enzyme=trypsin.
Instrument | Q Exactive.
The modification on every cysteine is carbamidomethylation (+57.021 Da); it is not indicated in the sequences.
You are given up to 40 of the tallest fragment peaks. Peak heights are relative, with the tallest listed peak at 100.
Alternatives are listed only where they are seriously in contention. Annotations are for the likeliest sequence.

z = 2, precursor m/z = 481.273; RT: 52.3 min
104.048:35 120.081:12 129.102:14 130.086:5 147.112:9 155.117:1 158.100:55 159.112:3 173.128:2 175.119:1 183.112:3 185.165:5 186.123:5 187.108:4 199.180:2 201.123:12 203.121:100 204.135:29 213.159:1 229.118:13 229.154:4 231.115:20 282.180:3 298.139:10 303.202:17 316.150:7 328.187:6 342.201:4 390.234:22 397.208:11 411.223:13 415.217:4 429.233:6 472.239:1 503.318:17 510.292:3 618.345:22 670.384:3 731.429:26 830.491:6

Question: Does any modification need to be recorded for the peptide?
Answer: No.

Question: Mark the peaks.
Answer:
- 147.112: y1+
- 204.135: y2+
- 303.202: y3+
- 390.234: y4+
- 503.318: y5+
- 618.345: y6+
- 731.429: y7+
- 830.491: y8+
- 231.115: b2+
- 129.102: y1-H2O+
- 130.086: y1-NH3+
- 186.123: y2-H2O+
- 187.108: y2-NH3+
- 203.121: a2+
- 173.128: int(IS-CO)
- 183.112: int(IS-H2O)
- 185.165: int(VI-CO)
- 201.123: int(IS)
- 213.159: int(VI)
- 229.118: int(ID)
- 298.139: int(DIS-H2O)
- 316.150: int(DIS)
- 328.187: int(VID)
- 342.201: int(IDI)
- 415.217: int(DISV)
- 429.233: int(IDIS)

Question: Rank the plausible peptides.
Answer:
* MVIDISVGK (99%)

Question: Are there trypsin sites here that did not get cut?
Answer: No missed sites.